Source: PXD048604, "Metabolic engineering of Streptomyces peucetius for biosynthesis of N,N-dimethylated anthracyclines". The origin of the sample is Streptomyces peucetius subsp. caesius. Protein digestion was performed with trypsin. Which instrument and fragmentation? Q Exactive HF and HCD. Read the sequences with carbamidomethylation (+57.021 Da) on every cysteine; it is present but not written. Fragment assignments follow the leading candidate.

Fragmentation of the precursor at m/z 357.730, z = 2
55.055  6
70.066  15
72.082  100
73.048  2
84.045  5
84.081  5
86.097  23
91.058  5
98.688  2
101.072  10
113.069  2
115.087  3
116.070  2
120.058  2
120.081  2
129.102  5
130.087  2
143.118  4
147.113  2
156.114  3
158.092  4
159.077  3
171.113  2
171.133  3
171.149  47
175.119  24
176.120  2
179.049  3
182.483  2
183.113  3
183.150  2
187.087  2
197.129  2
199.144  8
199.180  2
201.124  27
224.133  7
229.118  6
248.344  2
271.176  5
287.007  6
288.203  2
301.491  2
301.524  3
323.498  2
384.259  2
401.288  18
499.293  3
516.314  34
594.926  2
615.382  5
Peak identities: 72.08 [imm V], 84.08 [imm K-NH3], 86.10 [imm L/I], 129.10 [y(1)-H2O+], 130.09 [y(1)-NH3+], 147.11 [y(1)+], 171.15 [a(2)+], 199.14 [b(2)+], 201.12 [y(2)-NH3+], 271.18 [y(3)-H2O+], 499.29 [y(5)-NH3+], 516.31 [y(5)+], 615.38 [y(6)+]
Suggested sequence: VVLNAAK (likely, 75%); or none of these (unlikely, 25%)
Measured neutral mass: 713.445 Da